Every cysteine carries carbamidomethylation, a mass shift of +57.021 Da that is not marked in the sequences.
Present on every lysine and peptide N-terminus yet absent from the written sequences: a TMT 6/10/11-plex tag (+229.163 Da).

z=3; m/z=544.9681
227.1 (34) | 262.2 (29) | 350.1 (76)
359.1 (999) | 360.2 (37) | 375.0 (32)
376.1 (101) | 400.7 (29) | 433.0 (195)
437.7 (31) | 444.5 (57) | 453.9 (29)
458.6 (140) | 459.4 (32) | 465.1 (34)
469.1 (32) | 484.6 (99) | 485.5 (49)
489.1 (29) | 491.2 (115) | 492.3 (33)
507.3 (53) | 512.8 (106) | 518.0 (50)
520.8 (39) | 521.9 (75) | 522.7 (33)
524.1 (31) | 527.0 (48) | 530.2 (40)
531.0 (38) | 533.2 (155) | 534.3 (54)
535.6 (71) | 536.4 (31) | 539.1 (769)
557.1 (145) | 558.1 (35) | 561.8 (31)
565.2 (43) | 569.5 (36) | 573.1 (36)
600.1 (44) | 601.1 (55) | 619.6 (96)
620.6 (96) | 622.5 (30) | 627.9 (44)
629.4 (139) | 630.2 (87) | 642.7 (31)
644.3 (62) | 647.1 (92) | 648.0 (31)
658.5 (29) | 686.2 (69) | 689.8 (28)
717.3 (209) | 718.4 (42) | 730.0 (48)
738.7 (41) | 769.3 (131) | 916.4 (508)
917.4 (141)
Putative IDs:
1. EVVPDFPEDK | almost certain
Molecular formula: C69[13C]8H119N13[15N]2O23
Calculated monoisotopic mass: 1631.8812 Da
Share of listed intensity explained: 48%
Assigned peaks: 491.2 = y2, 717.3 = y4, 433.0 = y5^2+, 359.1 = b1, 557.1 = b3, 769.3 = b5, 916.4 = b6, 458.6 = b6^2+, 629.4 = b9^2+, 376.1 = y1 or b5-H2O^2+, 360.2 = b1 M+1, 492.3 = y2 M+1, 558.1 = b3 M+1, 718.4 = y4 M+1, 917.4 = b6 M+1

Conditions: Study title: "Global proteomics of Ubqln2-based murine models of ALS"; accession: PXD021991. The study's record names Homo sapiens and Mus musculus. Sample details: material: hippocampus; tmt channels: Ubqln2 knockout and wild type littermates mixed; method: TMT10-plex SPS-MS3, Orbitrap Fusion; fraction: 8. The digest was prepared with trypsin. The data were collected using CID fragmentation. Fragment m/z values are accurate only to about 0.5.